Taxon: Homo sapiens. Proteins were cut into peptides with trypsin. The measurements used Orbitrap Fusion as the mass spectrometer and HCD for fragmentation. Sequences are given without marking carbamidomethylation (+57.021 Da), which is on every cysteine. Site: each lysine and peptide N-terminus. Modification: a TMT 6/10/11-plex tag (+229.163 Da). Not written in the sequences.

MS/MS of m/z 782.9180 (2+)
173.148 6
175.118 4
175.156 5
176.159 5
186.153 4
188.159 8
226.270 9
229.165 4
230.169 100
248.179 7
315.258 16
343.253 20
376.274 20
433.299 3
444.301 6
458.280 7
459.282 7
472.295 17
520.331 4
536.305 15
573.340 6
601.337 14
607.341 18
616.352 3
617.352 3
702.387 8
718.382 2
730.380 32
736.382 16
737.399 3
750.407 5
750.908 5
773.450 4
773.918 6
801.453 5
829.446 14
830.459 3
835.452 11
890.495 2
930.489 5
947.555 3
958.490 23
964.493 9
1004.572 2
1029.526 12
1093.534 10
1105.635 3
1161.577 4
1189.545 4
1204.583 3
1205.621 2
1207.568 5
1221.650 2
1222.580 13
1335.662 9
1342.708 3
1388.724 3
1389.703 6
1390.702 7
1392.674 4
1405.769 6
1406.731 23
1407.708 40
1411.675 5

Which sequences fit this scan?
LEEEVEACK (confidence 99%)

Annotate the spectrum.
| m/z | ion |
|---|---|
| 376.27 | y1 |
| 536.31 | y2 |
| 607.34 | y3 |
| 736.38 | y4 |
| 835.45 | y5 |
| 964.49 | y6 |
| 1093.53 | y7 |
| 1222.58 | y8 |
| 343.25 | b1 |
| 472.30 | b2 |
| 601.34 | b3 |
| 730.38 | b4 |
| 829.45 | b5 |
| 958.49 | b6 |
| 1029.53 | b7 |
| 315.26 | a1 |
| 444.30 | a2 |
| 573.34 | a3 |
| 702.39 | a4 |
| 801.45 | a5 |
| 930.49 | a6 |
| 230.17 | whole tag |

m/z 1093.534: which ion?
m/z 1093.534 is labelled y7, which refers to the last 7 residues (EEVEACK), charge 1+.

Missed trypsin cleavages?
Zero.

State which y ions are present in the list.
y1, y2, y3, y4, y5, y6, y7 and y8.